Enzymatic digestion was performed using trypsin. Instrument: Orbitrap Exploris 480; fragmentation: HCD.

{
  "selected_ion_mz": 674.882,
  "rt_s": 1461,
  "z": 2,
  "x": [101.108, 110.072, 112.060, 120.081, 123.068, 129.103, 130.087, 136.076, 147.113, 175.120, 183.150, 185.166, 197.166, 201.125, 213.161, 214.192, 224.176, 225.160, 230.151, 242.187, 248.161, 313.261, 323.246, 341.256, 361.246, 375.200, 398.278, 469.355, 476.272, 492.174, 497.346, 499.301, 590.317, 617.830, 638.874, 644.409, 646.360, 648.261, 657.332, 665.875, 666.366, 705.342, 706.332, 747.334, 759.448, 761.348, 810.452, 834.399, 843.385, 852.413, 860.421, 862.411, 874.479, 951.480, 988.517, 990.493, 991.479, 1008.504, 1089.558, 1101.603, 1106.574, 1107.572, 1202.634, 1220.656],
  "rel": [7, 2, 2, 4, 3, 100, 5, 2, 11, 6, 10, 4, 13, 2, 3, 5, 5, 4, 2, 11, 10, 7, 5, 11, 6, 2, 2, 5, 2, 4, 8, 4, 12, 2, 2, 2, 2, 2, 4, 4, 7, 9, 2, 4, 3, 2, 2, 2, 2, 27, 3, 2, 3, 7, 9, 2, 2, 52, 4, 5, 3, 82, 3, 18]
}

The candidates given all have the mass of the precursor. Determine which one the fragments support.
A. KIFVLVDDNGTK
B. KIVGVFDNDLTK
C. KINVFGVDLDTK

Selected: B, KIVGVFDNDLTK. A count of matched b and y ions gives 7 for A, 19 for B and 8 for C.

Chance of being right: 99%
Assignments:
  101.108 a(1)
  120.081 imm F
  129.103 y(1)-H2O
  130.087 y(1)-NH3
  147.113 y(1)
  185.166 int. IV-CO
  213.161 int. IV
  214.192 a(2)
  224.176 b(2)-H2O
  225.160 b(2)-NH3
  230.151 y(2)-H2O
  242.187 b(2)
  248.161 y(2)
  313.261 a(3)
  323.246 b(3)-H2O
  341.256 b(3)
  361.246 y(3)
  398.278 b(4)
  469.355 a(5)
  476.272 y(4)
  492.174 int. FDND
  497.346 b(5)
  590.317 y(5)
  644.409 b(6)
  665.875 parent-H2O++
  666.366 parent-NH3++
  705.342 y(6)
  759.448 b(7)
  834.399 y(7)-H2O
  852.413 y(7)
  951.480 y(8)
  988.517 b(9)
  990.493 y(9)-H2O
  991.479 y(9)-NH3
  1008.504 y(9)
  1089.558 y(10)-H2O
  1101.603 b(10)
  1107.572 y(10)
  1220.656 y(11)